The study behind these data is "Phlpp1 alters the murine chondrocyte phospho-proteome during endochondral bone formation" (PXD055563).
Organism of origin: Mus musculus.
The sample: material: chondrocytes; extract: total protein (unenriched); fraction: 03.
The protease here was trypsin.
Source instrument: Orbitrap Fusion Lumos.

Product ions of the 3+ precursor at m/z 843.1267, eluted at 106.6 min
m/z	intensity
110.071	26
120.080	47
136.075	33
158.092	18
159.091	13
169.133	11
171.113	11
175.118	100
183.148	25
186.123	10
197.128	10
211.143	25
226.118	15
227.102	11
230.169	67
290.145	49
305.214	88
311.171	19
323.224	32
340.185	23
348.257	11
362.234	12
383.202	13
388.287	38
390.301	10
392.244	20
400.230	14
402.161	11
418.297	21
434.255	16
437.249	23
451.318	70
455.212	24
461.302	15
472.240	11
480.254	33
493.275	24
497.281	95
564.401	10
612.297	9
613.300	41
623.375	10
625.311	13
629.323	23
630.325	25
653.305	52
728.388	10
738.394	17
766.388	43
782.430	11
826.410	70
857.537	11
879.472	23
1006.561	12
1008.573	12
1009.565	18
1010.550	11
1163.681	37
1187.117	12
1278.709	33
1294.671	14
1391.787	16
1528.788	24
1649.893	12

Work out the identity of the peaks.
175.118 -> y1 +R, 400.230 -> y3 +PQ, 497.281 -> y4 +P, 1163.681 -> y7 +SFK(tmtpro), 1278.709 -> y8 +D, 1391.787 -> y9 +I, 362.234 -> b1 +(tmtpro)-G, 493.275 -> b2 +M, 653.305 -> b3 +C(cam), 766.388 -> b4 +L, 879.472 -> b5 +L, 158.092 -> y1-NH3, 383.202 -> y3-NH3, 480.254 -> y4-NH3, 625.311 -> a3, 738.394 -> a4, 782.430 -> DSFK(tmtpro) internal, 120.080 -> immonium F, 305.214 -> intact tag

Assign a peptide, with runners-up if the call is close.
(tmtpro)-GMC(cam)LLEQIDSFK(tmtpro)PPQR (0.99)